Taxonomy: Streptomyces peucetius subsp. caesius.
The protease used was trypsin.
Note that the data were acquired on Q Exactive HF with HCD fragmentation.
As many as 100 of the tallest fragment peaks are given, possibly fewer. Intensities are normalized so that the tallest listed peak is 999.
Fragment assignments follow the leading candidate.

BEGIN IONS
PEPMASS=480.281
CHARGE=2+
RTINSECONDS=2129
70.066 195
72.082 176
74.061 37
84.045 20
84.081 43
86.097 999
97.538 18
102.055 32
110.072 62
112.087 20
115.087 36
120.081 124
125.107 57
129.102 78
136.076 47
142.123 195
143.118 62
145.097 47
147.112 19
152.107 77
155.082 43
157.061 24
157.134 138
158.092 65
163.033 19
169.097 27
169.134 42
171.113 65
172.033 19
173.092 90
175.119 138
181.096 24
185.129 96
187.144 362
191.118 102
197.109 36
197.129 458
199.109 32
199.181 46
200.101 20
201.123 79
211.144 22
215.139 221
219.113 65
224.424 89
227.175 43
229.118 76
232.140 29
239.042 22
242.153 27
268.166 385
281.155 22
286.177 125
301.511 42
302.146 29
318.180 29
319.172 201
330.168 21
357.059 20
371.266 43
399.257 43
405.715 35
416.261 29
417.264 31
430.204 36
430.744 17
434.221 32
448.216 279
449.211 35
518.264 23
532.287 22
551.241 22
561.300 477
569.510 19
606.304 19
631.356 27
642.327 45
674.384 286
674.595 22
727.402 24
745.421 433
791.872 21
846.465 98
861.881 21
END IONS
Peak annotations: 175.119 (y1+ +R), 232.140 (y2+ +G), 319.172 (y3+ +S), 448.216 (y4+ +E), 561.300 (y5+ +L), 281.155 (y5++), 674.384 (y6+ +L), 745.421 (y7+ +A), 846.465 (y8+ +T), 215.139 (b2+ +LT), 286.177 (b3+ +A), 399.257 (b4+ +L), 158.092 (y1-NH3+), 302.146 (y3-NH3+), 430.204 (y4-H2O+), 197.129 (b2-H2O+), 268.166 (b3-H2O+), 187.144 (a2+), 371.266 (a4+), 145.097 (int. TA-CO), 155.082 (int. TA-H2O), 157.134 (int. AL-CO), 173.092 (int. TA), 185.129 (int. AL), 199.181 (int. LL-CO), 227.175 (int. LL), 330.168 (int. LES), 74.061 (Imm-T), 84.045 (Imm-E-H2O), 86.097 (Imm-L/I), 102.055 (Imm-E), 112.087 (Imm-R-NH3)
Candidates:
* LTALLESGR, 99%
Modified residues: none | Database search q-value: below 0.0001 | Neutral mass: 958.547 Da | Residues the ladder does not order: none